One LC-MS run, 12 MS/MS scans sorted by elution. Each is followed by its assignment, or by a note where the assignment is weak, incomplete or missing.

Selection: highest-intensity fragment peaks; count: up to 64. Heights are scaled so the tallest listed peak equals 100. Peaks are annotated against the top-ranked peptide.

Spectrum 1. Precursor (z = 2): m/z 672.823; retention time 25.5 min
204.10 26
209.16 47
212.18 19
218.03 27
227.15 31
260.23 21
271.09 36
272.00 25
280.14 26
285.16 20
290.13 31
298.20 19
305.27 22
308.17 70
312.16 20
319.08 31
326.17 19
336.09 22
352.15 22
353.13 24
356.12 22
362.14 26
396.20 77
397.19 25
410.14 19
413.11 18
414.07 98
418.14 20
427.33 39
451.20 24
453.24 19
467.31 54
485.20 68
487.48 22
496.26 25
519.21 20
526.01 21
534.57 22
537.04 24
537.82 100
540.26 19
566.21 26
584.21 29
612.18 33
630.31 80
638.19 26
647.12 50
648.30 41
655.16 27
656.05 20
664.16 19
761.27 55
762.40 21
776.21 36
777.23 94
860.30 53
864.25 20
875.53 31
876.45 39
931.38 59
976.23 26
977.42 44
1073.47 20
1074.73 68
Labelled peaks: 204.10: y2; 362.14: y4; 414.07: b3; 485.20: b4; 566.21: b5-H2O; 584.21: b5; 630.31: y7; 761.27: y8; 762.40: y8 iso1; 860.30: y9; 931.38: y10
Possible identities:
  EFHAVMGPNGTGK [almost certain]

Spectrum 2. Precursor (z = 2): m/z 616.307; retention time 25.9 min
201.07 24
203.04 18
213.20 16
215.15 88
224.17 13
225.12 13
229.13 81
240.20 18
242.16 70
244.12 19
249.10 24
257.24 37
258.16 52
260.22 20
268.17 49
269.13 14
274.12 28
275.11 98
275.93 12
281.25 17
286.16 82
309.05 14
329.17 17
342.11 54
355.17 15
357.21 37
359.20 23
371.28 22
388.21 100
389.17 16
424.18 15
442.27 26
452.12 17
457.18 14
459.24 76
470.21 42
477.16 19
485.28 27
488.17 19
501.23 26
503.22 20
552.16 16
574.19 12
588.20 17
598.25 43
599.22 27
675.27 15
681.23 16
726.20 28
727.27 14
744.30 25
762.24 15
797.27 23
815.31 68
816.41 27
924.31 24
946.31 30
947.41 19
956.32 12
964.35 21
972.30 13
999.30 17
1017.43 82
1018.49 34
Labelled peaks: 215.15: b2; 258.16: a3; 268.17: b3-H2O; 286.16: b3; 459.24: y4; 470.21: b5-H2O; 488.17: b5; 574.19: y5; 675.27: y6; 744.30: y7; 815.31: y8; 816.41: y8 iso1; 946.31: y9; 947.41: y9 iso1; 1017.43: y10; 1018.49: y10 iso1
Possible identities:
  TIAMAS(-h2o)TDGVQR [more likely than not]
  TIAMAST(-h2o)DGVQR [less likely]

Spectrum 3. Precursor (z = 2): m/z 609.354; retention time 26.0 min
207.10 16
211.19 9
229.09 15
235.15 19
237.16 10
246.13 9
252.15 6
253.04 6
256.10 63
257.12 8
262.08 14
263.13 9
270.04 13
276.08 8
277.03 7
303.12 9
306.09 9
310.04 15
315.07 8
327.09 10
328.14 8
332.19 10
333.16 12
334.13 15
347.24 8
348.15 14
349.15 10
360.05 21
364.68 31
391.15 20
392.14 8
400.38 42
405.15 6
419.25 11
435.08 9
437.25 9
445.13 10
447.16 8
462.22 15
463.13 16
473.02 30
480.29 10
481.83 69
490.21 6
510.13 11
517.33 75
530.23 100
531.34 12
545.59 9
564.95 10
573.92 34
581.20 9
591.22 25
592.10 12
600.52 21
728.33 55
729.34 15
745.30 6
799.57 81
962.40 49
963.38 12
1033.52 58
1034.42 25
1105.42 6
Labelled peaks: 229.09: y2-NH3; 246.13: y2; 256.10: b3; 303.12: y3; 360.05: y4; 364.68: y7++; 391.15: a4; 400.38: y8++; 419.25: b4; 462.22: a5; 481.83: y9++; 490.21: b5; 517.33: y10++; 530.23: y6; 531.34: y6 iso1; 573.92: y11++; 600.52: precursor-H2O++; 728.33: y7; 729.34: y7 iso1; 745.30: b7; 799.57: y8; 962.40: y9; 963.38: y9 iso1; 1033.52: y10; 1034.42: y10 iso1
Possible identities:
  ALAYAK(but)GIGGAR [about even]

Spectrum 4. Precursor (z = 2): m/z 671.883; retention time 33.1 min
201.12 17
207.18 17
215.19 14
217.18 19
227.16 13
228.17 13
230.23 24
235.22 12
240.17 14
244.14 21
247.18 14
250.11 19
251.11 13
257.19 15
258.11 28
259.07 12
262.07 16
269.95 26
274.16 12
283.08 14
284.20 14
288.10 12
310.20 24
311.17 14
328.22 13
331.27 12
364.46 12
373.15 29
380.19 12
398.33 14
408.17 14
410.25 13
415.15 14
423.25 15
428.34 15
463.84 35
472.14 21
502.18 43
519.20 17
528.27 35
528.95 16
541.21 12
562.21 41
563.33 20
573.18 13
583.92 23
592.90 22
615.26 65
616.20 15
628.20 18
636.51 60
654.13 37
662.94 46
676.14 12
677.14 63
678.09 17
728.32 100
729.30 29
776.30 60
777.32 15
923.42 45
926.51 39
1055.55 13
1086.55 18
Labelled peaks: 269.95: b3-H2O; 274.16: y2; 288.10: b3; 373.15: y3; 463.84: y7++; 502.18: y4; 528.27: y8++; 592.90: y9++; 615.26: y5; 616.20: y5 iso1; 636.51: y10++; 662.94: precursor-H2O++; 728.32: y6 or b6; 926.51: y7; 1055.55: y8
Possible identities:
  ASEEK(but)LIEVVR [more likely than not]

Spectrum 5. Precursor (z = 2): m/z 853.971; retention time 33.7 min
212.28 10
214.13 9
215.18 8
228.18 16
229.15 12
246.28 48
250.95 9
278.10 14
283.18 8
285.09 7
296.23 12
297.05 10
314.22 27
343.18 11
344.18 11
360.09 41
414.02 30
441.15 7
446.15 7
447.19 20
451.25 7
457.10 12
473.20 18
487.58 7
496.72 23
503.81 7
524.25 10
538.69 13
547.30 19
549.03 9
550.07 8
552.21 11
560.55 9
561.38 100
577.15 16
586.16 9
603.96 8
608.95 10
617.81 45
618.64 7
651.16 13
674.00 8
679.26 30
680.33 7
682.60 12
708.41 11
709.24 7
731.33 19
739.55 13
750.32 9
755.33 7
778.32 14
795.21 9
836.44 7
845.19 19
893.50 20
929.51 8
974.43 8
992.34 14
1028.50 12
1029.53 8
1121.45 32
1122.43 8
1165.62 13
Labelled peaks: 246.28: y2; 343.18: y3-NH3; 344.18: b3; 360.09: y3; 447.19: b7++; 473.20: y4; 496.72: b8++; 524.25: b4-H2O; 561.38: b9++; 617.81: b10++; 679.26: b5; 680.33: b5 iso1; 682.60: y11++; 750.32: a6; 778.32: b6; 893.50: b7; 929.51: y8; 974.43: b8-H2O; 992.34: b8; 1028.50: y9; 1029.53: y9 iso1; 1121.45: b9; 1122.43: b9 iso1; 1165.62: y10
Possible identities:
  VEDK(but)HVDVEIINVK [about even]
  VEDK(but)HVDVEILNVK [about even]

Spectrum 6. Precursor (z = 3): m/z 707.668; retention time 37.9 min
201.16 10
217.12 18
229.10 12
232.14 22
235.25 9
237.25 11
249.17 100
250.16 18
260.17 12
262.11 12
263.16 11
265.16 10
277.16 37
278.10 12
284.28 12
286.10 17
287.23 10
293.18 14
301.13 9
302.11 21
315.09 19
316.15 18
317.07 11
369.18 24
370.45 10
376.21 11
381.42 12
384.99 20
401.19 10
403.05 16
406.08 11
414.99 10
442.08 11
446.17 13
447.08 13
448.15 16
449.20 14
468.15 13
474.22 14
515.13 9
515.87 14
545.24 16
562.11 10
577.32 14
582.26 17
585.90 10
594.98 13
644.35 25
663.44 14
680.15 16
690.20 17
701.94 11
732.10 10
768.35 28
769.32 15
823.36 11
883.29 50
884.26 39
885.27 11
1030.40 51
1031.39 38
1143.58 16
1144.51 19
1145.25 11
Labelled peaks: 232.14: y2; 249.17: a2; 277.16: b2; 369.18: y3; 468.15: y4; 515.87: y9++; 582.26: y5; 701.94: precursor-H2O+++; 768.35: y7; 769.32: y7 iso1; 823.36: y15++; 883.29: y8; 1030.40: y9; 1031.39: y9 iso1; 1143.58: y10
Possible identities:
  LYEATDGEVLFN(deam)GENVHGR [highly likely]

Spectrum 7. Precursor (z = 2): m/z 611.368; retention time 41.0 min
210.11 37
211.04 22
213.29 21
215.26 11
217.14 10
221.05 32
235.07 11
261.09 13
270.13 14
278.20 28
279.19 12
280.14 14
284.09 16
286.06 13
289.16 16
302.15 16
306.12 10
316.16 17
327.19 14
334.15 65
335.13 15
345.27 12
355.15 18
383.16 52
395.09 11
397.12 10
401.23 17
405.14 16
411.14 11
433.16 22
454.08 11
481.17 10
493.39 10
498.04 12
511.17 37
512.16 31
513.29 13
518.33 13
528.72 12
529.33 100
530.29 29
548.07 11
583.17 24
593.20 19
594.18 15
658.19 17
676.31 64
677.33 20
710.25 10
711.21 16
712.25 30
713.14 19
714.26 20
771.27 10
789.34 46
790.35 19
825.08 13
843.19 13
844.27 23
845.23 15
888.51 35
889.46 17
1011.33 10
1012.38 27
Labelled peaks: 221.05: b2; 306.12: a3; 316.16: b3-H2O; 327.19: y2-H2O; 334.15: b3; 345.27: y2; 405.14: a4; 433.16: b4; 529.33: y4; 530.29: y4 iso1; 676.31: y5; 677.33: y5 iso1; 789.34: y6; 888.51: y7; 889.46: y7 iso1
Possible identities:
  YGIVLFPSK(but)K [more likely than not]
  YGIVLFPSKK(but) [less likely]

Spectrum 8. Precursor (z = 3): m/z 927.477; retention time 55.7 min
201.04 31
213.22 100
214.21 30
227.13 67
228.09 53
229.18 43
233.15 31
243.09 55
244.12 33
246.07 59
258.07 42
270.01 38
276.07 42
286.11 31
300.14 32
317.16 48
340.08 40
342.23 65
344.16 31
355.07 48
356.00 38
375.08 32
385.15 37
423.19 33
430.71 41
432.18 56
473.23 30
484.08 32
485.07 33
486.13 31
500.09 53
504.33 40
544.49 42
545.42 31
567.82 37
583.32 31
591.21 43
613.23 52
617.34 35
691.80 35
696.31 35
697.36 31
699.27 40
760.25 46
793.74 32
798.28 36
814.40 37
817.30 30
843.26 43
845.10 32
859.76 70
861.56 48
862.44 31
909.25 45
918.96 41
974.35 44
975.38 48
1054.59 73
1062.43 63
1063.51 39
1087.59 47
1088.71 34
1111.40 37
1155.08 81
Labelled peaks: 246.07: y2; 270.01: b2; 317.16: y3; 385.15: b3; 432.18: y4; 500.09: b4; 613.23: b5; 696.31: y12++; 760.25: b6; 974.35: b8; 1062.43: y9; 1063.51: y9 iso1; 1087.59: b9; 1088.71: b9 iso1
Possible identities:
  IRDDLFTLLEGDKSNPEQYLDAVK with an M+1 precursor [highly likely]
  IRDDLFTLLEGDKSN(deam)PEQYLDAVK [less likely]

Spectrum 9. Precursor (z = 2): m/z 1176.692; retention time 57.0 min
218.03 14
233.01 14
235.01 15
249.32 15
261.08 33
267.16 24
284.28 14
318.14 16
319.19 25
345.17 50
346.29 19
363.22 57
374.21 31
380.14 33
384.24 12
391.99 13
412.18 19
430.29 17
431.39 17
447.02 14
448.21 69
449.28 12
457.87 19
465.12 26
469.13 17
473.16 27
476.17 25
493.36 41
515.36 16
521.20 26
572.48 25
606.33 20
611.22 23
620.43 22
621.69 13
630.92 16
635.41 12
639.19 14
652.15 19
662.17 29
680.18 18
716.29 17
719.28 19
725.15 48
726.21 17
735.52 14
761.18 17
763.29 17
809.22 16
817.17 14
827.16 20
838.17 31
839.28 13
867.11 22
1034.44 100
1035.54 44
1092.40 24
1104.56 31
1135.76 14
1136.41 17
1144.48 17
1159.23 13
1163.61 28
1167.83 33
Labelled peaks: 261.08: y2; 267.16: b2; 374.21: y3; 380.14: b3; 493.36: b4; 521.20: y4; 606.33: b5; 620.43: y5; 719.28: y6; 867.11: b15++; 1104.56: b9; 1144.48: b10-NH3; 1167.83: precursor-H2O++
Possible identities:
  EHILLSK(but)NVGVPYIVVFLNK [highly likely]

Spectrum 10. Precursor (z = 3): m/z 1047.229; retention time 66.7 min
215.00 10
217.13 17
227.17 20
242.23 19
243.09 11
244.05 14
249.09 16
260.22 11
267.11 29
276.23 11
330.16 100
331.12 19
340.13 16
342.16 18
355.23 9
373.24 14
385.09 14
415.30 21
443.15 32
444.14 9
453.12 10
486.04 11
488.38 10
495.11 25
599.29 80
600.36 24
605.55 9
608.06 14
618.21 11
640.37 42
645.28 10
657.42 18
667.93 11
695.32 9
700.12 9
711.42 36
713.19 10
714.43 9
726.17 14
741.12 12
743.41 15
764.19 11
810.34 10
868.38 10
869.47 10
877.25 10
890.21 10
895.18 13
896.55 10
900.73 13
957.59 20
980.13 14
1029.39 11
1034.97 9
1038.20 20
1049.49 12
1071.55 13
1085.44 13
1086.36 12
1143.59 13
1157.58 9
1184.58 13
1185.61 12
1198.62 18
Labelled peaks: 217.13: b2; 242.23: y2-H2O; 260.22: y2; 330.16: b3; 355.23: y3-H2O; 373.24: y3; 443.15: b4; 444.14: b4 iso1; 599.29: y5; 600.36: y5 iso1; 640.37: a6; 1071.55: y9; 1184.58: y10; 1185.61: y10 iso1
Possible identities:
  TDLLKPGMMVNLLGDEVKLVEEDPELLK with an M+1 precursor [highly likely]

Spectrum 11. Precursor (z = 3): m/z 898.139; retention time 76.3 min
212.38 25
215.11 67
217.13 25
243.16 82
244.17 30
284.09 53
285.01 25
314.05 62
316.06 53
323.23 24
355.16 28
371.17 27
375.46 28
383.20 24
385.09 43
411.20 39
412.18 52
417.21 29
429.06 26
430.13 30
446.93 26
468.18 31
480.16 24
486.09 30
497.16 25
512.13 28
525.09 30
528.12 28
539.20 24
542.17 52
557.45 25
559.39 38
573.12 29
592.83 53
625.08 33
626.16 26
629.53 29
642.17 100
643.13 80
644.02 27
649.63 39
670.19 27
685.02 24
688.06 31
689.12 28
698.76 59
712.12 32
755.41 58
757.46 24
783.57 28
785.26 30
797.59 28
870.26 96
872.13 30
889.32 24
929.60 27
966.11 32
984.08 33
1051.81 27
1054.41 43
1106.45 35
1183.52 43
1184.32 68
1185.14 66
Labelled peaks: 355.16: y3-H2O; 412.18: y4-H2O; 429.06: b4; 430.13: y4; 525.09: b5-NH3; 528.12: y5-NH3 or y10++; 542.17: b5; 642.17: y6; 649.63: b12++; 698.76: b13++ or y13++; 755.41: b14++ or y7; 870.26: y8; 1054.41: y10; 1183.52: y11; 1184.32: b11
Possible identities:
  QN(deam)GQIPETAEDLVIEAIDIPDGLLK [about even]
  Q(deam)NGQIPETAEDLVIEAIDIPDGLLK [about even]

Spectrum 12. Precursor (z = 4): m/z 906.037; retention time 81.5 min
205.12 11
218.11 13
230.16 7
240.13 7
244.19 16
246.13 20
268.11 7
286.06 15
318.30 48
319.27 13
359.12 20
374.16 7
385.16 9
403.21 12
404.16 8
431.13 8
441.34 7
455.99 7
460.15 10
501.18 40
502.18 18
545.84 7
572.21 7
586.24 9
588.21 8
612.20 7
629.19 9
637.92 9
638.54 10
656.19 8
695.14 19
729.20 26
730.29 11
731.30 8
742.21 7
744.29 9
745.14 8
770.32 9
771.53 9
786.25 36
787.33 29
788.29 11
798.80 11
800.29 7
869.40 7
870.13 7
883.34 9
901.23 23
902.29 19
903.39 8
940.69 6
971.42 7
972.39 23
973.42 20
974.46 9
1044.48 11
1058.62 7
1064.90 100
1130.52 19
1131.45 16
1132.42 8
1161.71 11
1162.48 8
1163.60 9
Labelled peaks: 205.12: b2; 244.19: y2; 318.30: b3; 431.13: b4; 586.24: y5; 786.25: b7-H2O; 869.40: y8; 1130.52: b10; 1131.45: b10 iso1
Possible identities:
  FGLIPEFIGRLPVIASLEKLDEEALVAILTKPK with an M+1 precursor [highly likely]

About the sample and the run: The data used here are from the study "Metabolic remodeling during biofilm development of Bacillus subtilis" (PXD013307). In terms of species, the sample is from Bacillus subtilis subsp. subtilis NCIB 3610 = ATCC 6051 = DSM 10. The sample: strain: NCIB 3610; material: pellicle biofilm cells; time: 28 h. Protein cleavage by trypsin. How were the ions fragmented? By HCD. MS2 resolution: low (0.5 m/z tolerance).